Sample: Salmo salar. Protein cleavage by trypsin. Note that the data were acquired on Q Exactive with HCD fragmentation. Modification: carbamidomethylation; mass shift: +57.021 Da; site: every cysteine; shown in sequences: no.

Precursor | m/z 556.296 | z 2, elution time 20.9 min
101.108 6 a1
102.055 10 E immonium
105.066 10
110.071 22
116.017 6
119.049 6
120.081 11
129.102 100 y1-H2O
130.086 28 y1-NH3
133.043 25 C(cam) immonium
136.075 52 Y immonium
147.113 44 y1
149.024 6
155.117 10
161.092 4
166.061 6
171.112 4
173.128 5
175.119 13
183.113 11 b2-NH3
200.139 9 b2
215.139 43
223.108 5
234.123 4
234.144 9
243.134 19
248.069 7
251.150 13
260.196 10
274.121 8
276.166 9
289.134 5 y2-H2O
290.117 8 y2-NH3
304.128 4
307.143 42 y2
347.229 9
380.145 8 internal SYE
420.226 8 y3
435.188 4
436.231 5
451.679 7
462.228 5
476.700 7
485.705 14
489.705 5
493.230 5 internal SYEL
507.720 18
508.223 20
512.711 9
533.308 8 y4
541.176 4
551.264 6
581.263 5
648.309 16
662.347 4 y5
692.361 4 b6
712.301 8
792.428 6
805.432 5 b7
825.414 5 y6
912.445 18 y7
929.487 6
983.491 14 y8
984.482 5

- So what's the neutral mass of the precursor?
  From (m/z − 1.00728) × 2 we get 1110.577 Da.

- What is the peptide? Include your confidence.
  KASYELLCK - 0.99

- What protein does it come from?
  Serotransferrin-1 (tf1, P80426), residues 228 to 236 (shared; other genes: 5).